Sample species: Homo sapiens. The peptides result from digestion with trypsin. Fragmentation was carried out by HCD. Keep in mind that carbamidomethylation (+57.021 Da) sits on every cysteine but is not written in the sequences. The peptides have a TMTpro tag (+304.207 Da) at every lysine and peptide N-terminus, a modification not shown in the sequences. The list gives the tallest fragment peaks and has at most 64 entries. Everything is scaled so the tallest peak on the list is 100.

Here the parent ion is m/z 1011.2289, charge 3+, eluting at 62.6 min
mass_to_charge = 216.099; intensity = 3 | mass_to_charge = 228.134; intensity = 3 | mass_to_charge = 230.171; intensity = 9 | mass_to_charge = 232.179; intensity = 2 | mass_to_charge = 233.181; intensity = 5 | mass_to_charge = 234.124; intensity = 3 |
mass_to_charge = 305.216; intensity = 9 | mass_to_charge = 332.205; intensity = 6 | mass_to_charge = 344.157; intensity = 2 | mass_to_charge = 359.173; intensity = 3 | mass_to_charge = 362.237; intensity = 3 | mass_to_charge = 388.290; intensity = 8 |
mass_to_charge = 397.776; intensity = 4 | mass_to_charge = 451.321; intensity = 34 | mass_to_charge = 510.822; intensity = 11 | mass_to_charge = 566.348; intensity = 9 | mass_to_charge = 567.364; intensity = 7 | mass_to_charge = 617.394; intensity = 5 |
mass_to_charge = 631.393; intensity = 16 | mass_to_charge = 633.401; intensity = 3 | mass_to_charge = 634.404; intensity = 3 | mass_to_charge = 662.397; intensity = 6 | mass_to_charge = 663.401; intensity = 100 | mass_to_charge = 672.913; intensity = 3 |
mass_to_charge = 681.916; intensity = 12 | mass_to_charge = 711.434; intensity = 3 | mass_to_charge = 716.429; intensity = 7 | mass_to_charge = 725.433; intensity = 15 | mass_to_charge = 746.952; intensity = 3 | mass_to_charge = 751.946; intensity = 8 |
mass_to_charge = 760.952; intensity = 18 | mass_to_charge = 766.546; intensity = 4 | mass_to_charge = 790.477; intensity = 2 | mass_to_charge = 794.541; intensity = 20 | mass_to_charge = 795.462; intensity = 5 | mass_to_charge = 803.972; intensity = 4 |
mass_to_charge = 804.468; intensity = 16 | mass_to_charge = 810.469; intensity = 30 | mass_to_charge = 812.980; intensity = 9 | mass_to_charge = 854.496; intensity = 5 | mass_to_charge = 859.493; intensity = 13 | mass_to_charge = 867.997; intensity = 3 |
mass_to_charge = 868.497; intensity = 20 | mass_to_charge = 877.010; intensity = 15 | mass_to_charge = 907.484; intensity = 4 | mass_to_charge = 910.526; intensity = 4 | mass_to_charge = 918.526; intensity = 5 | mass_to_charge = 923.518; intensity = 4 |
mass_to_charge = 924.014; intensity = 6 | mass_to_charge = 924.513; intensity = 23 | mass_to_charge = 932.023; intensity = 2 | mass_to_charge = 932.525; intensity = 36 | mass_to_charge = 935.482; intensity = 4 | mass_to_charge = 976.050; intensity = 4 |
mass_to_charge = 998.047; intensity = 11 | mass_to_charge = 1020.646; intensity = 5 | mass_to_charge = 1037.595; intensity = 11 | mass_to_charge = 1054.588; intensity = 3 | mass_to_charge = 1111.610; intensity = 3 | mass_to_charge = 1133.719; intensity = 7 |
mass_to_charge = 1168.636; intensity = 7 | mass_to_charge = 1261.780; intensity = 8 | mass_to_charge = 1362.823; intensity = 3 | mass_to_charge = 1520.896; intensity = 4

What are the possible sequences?
GKPELQTSASQQMLNFPDK
Confidence in the match: 99%

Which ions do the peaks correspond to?
451.321 is y1 | 566.348 is y2 | 663.401 is y3 | 332.205 is y3(2+) | 810.469 is y4 | 924.513 is y5 | 1037.595 is y6 | 1168.636 is y7 | 362.237 is b1 | 794.541 is b2 | 397.776 is b2(2+) | 510.822 is b4(2+) | 1133.719 is b5 | 567.364 is b5(2+) | 1261.780 is b6 | 631.393 is b6(2+) | 1362.823 is b7 | 681.916 is b7(2+) | 725.433 is b8(2+) | 1520.896 is b9 | 760.952 is b9(2+) | 804.468 is b10(2+) | 868.497 is b11(2+) | 932.525 is b12(2+) | 998.047 is b13(2+) | 1054.588 is b14(2+) | 1111.610 is b15(2+) | 907.484 is y5-NH3 | 672.913 is b7-H2O(2+) | 716.429 is b8-H2O(2+) | 751.946 is b9-H2O(2+) | 795.462 is b10-H2O(2+) | 859.493 is b11-H2O(2+) | 923.518 is b12-H2O(2+) | 924.014 is b12-NH3(2+) | 766.546 is a2 | 216.099 is internal-SQ | 228.134 is internal-LN | 344.157 is internal-SQQ | 359.173 is internal-MLN | 305.216 is whole tag

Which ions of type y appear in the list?
y1, y2, y3, y4, y5, y6 and y7.

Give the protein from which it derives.
Isoform 2 of SWI/SNF complex subunit SMARCC2 (SMARCC2, Q8TAQ2-2), residues 577 to 595.

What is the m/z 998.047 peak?
The annotation at m/z 998.047 is b13(2+), which stands for the first 13 residues (GKPELQTSASQQM), charge 2+.